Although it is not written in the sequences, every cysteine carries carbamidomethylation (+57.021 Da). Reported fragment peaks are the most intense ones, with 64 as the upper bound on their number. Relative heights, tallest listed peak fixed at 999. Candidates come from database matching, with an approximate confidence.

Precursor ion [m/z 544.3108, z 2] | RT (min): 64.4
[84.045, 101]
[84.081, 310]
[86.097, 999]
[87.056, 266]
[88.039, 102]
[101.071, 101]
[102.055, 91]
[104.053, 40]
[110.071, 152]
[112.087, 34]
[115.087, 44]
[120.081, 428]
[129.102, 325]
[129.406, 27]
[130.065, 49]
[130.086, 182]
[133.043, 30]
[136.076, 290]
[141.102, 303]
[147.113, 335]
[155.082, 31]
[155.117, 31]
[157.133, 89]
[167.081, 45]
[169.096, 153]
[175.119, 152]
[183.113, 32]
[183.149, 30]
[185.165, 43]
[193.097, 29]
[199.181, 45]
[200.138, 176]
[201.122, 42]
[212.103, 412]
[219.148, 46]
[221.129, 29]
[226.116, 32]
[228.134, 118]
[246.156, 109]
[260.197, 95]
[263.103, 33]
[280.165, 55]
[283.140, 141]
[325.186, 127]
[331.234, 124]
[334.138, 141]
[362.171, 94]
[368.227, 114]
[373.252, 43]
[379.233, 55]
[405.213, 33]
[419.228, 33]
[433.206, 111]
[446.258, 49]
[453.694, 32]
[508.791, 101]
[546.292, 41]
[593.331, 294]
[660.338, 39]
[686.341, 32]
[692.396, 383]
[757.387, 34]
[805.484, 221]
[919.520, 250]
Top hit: APNIVFDAIK
Confidence: 99%
Modified residues: none
Elemental formula: C51H82N12O14
Calculated mass: 1086.6073 Da
Bonds covered: 9 of 9
Observed mass: 1086.607 Da
Stretches of unproven order: none
Ion assignments:
immonium K-NH3: 84.081
immonium L/I: 86.097
immonium N: 87.056
immonium D: 88.039
immonium F: 120.081
y(1)-H2O: 129.102
y(1)-NH3: 130.086
a(2): 141.102
y(1): 147.113
b(2): 169.096
internal-NI-CO: 200.138
internal-PN: 212.103
internal-NI: 228.134
y(2): 260.197
internal-FD: 263.103
b(3): 283.140
internal-PNI: 325.186
y(3): 331.234
internal-FDA: 334.138
internal-VFD: 362.171
internal-VFDA: 433.206
y(4): 446.258
y(9)²⁺: 508.791
y(5): 593.331
y(6): 692.396
b(7): 757.387
y(7): 805.484
y(8): 919.520

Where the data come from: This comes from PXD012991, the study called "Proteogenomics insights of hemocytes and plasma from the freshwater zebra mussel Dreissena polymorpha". The biological source of the sample is Dreissena polymorpha. The proteins had been digested by trypsin. MS/MS acquired on Q Exactive.